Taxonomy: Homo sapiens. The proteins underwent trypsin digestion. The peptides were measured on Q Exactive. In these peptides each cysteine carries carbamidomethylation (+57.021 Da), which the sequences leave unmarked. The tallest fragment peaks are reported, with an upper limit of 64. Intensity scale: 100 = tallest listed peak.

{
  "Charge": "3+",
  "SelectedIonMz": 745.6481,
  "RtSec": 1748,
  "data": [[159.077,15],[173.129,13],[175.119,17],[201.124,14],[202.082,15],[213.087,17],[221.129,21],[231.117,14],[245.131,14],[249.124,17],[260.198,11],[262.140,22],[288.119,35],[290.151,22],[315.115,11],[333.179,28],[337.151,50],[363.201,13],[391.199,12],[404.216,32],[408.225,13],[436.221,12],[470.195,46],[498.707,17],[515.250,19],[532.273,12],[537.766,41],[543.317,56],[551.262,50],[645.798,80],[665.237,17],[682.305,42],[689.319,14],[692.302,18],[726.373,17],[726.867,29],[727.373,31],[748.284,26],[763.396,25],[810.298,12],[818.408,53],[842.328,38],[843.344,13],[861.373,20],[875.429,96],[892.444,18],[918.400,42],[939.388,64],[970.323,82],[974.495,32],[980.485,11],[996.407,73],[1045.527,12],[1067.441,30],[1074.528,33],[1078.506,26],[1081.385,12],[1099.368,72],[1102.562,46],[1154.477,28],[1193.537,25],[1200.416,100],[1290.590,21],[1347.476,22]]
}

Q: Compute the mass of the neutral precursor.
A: Multiplying (m/z − 1.00728) by 3 gives a neutral mass of 2233.922 Da.

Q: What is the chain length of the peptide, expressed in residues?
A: The peptide is 20 residues long.

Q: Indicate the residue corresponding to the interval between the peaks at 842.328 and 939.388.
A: The gap is 97.060, which matches proline (P), residue mass 97.053.

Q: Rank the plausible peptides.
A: KEDSCQLGYSAGPCMGMTSR (99%)

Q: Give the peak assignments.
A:
| m/z | ion |
|---|---|
| 175.119 | y1 |
| 315.115 | internal GPC |
| 363.201 | y3 |
| 470.195 | y8++ |
| 498.707 | y9++ |
| 551.262 | y5 |
| 682.305 | y6 |
| 748.284 | b6 |
| 842.328 | y7 |
| 861.373 | b7 |
| 918.400 | b8 |
| 939.388 | y8 |
| 996.407 | y9 |
| 1067.441 | y10 |
| 1154.477 | y11 |

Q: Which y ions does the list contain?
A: y1, y3, y5, y6, y7, y8, y9, y10 and y11.

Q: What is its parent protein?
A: Protein AMBP (AMBP, P02760), residues 227 to 246.

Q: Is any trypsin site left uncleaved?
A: Yes, 1: after K1.